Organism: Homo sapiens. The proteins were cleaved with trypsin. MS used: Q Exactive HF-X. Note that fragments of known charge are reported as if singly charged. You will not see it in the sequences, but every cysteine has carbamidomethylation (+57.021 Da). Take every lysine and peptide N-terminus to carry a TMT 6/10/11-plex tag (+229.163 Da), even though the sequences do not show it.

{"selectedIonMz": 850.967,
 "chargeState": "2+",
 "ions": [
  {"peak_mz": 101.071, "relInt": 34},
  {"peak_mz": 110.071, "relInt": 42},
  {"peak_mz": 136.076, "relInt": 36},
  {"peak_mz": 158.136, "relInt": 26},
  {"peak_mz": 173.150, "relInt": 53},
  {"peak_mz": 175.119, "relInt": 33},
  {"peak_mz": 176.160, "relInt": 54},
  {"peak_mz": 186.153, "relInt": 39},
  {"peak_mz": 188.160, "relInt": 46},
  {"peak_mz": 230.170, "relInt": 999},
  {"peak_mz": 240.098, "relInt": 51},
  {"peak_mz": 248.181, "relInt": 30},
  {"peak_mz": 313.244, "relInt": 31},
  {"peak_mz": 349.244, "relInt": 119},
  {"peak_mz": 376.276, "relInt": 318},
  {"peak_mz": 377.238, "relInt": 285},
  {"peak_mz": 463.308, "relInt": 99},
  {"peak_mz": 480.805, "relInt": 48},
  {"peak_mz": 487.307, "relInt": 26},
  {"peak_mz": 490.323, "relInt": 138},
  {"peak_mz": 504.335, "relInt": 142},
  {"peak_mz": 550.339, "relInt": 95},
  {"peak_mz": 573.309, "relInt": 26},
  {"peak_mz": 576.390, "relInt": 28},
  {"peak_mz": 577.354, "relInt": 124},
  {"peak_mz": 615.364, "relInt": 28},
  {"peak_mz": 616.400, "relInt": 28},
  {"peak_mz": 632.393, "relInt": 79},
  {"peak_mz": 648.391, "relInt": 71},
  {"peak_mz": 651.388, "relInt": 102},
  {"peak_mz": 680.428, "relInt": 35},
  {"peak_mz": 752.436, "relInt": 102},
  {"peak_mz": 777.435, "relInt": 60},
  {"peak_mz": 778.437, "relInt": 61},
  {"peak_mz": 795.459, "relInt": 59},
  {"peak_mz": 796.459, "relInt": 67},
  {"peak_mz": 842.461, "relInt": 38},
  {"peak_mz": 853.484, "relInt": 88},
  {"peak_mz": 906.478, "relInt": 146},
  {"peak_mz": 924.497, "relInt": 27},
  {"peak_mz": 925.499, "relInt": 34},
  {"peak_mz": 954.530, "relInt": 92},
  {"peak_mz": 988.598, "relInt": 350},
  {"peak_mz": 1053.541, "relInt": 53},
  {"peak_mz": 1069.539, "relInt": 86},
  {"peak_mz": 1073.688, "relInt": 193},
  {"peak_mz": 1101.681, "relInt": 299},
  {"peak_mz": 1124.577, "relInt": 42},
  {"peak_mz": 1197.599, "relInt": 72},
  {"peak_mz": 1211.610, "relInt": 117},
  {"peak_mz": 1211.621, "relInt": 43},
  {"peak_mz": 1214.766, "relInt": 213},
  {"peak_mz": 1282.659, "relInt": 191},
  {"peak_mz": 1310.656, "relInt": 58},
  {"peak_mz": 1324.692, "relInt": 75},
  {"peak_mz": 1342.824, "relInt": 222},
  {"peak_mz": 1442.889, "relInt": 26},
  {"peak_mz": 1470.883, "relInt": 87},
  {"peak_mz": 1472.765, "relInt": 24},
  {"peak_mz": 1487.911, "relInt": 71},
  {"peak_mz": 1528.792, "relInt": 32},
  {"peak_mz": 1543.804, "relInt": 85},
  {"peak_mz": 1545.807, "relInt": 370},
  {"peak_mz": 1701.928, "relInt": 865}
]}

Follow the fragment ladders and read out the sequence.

The neutral mass calculated from the precursor m/z 850.967 and charge 2+ is 1699.919 Da.

Beginning at water plus a proton (19.018), read the y ions from the C-terminus:
y1 376.276: +357.258 = K(+229.16)
y2 504.335: +128.059 = Q
y3 632.393: +128.058 = Q
y4 795.459: +163.066 = Y
y5 924.497: +129.038 = E
y6 1053.541: +129.044 = E
y7 1124.577: +71.036 = A
y8 1211.610: +87.033 = S
y9 1324.692: +113.082 = L/I
Difference between MH+ and the last y ion: 376.23 = F with the terminal +229.16

Start at 1.007 (a proton) and follow the b series from the N-terminus:
b1 377.238: +376.231 = F with the terminal +229.16
b2 490.323: +113.085 = L/I
b3 577.354: +87.031 = S
b4 648.391: +71.037 = A
b5 777.435: +129.044 = E
b6 906.478: +129.043 = E
b7 1069.539: +163.061 = Y
b8 1197.599: +128.060 = Q
Delta mass, final b ion to full peptide (MH+ minus water): 485.32 = a gap that could be K(+229.16) + Q

So the match is FLSAEEYQQK, and its mass works out to 1699.919 Da. Note that the steps do not separate L from I.

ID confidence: 0.99
Explained peaks:
y1: 376.276
y2: 504.335
y3: 632.393
y4: 795.459
y5: 924.497
y6: 1053.541
y7: 1124.577
y8: 1211.610
y9: 1324.692
b1: 377.238
b2: 490.323
b3: 577.354
b4: 648.391
b5: 777.435
b6: 906.478
b7: 1069.539
b8: 1197.599
y2-NH3: 487.307
y3-NH3: 615.364
y4-NH3: 778.437
a1: 349.244
parent-NH3++: 842.461
imm(Q): 101.071
imm(Y): 136.076
whole tag: 230.170